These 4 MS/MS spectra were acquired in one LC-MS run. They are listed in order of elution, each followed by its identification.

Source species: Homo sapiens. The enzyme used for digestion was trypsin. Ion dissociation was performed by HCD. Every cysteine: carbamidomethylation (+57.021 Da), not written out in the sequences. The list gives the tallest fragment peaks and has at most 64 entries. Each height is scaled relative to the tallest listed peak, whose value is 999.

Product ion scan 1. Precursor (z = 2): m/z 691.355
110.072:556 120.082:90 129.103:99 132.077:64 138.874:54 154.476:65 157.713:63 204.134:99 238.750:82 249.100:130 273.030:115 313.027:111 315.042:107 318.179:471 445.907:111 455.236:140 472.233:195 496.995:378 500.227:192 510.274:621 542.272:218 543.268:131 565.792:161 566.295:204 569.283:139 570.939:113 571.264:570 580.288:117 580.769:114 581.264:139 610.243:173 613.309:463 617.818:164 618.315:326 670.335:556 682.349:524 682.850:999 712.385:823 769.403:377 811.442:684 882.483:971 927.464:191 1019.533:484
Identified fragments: y2 204.134, y3 318.179, y4 455.236, y5 542.272, y6 613.309, y7 712.385, y8 811.442, y9 882.483, y10 1019.533, y10++ 510.274, y12++ 617.818, b4 500.227, b5 571.264, b6 670.335, b7 769.403, b9 927.464, y1-H2O 129.103, y11-NH3++ 565.792, a4 472.233, a5 543.268, p-H2O++ 682.349, p-NH3++ 682.850, imm. H 110.072, imm. F 120.082, y11-NH3++ iso1 566.295
Possible peptides: {"FSQHAVVASHNGK": "99%"}
Share of listed intensity explained: 81%
Source protein: ATP-sensitive inward rectifier potassium channel 10 (KCNJ10, P78508)
Protein's organism: Homo sapiens
Measured neutral mass: 1380.695 Da

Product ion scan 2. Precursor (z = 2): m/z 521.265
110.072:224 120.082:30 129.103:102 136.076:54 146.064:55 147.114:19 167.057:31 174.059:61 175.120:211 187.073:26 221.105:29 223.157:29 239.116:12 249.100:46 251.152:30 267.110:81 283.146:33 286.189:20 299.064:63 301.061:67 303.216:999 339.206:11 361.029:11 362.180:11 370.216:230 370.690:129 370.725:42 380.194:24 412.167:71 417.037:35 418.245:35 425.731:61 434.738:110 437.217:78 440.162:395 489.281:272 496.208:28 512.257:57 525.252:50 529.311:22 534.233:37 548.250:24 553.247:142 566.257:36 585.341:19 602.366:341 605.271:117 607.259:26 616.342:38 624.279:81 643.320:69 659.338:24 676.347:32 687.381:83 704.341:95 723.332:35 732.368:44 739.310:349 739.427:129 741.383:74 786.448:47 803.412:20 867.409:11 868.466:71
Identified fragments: y1 175.120, y2 303.216, y3 418.245, y4 489.281, y5 602.366, y6 739.427, y6++ 370.216, y7 868.466, y7++ 434.738, b1 174.059, b3 440.162, b4 553.247, b5 624.279, b6 739.310, b7 867.409, y2-NH3 286.189, y5-NH3 585.341, y7-H2O++ 425.731, a1 146.064, a3 412.167, a4 525.252, p-H2O++ 512.257, internal AD 187.073, internal HI-CO 223.157, internal EH-CO 239.116, internal EH-H2O 249.100, internal HI 251.152, internal EH 267.110, internal EHI 380.194, internal HIAD 437.217, imm. H 110.072
Possible peptides: {"[Acetyl]-MEHIADKR": "99%"}
Share of listed intensity explained: 74%
Source protein: ATP-sensitive inward rectifier potassium channel 10 (KCNJ10, P78508)
Protein's organism: Homo sapiens
Measured neutral mass: 1040.515 Da

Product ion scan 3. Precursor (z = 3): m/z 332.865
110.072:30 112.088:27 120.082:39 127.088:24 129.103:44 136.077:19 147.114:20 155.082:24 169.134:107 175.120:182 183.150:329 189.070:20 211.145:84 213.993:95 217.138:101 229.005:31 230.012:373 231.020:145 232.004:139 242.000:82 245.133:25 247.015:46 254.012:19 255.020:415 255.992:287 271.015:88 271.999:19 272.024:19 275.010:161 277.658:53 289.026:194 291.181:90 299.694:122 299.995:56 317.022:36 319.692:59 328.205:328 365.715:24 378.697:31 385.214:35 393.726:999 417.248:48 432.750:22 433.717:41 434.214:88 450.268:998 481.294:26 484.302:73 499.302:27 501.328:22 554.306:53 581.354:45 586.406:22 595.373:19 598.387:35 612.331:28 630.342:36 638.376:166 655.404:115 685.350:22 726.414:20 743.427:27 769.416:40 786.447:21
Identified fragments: y1 175.120, y4 501.328, y5 598.387, y5++ 299.694, y6 655.404, y6++ 328.205, y7 786.447, y7++ 393.726, y8++ 450.268, b2 211.145, y4-NH3 484.302, y5-NH3 581.354, y5-NH3++ 291.181, y6-NH3 638.376, y6-NH3++ 319.692, y7-NH3 769.416, y7-NH3++ 385.214, a2 183.150, internal GP-CO 127.088, internal GP 155.082, internal MG 189.070, internal LM-CO 217.138, internal LM 245.133, imm. R-NH3 112.088
Possible peptides: {"PLMGPGIRR": "99%"}
Share of listed intensity explained: 56%
Source protein: ATP-sensitive inward rectifier potassium channel 10 (KCNJ10, P78508)
Protein's organism: Homo sapiens
Measured neutral mass: 995.573 Da

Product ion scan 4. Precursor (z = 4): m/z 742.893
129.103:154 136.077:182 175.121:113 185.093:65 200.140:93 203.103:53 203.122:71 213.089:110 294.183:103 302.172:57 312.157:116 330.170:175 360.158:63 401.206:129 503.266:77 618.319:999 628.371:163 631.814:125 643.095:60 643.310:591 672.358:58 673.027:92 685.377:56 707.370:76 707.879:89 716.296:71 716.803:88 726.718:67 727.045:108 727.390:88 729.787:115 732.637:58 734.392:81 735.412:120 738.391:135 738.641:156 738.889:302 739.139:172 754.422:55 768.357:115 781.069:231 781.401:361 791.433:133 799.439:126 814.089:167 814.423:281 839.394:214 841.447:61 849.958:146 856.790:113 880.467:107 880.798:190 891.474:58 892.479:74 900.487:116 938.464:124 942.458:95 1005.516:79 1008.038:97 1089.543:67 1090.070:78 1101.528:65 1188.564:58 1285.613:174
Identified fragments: y1 175.121, y13++ 735.412, y14++ 799.439, y15++ 849.958, y16++ 900.487, y18++ 1008.038, y18+++ 672.358, y19+++ 726.718, y20+++ 781.069, y21+++ 814.089, y22+++ 856.790, y23+++ 880.467, b3 330.170, b4 401.206, b6 628.371, b7 791.433, y15-NH3++ 841.447, y16-H2O++ 891.474, b2-H2O 213.089, b3-H2O 312.157, a2 203.103, a3 302.172, p-H2O++++ 738.391, p-NH3++++ 738.641, imm. Y 136.077, y19+++ iso1 727.045, p-NH3++++ iso1 738.889, p-NH3++++ iso2 739.139, y20+++ iso1 781.401, y21+++ iso1 814.423, y23+++ iso1 880.798
Possible peptides: {"[Acetyl]-TSVAKVYYSQTTQTESRPLMGPGIRR": "90%"}
Share of listed intensity explained: 50%
Source protein: ATP-sensitive inward rectifier potassium channel 10 (KCNJ10, P78508)
Protein's organism: Homo sapiens
Measured neutral mass: 2967.543 Da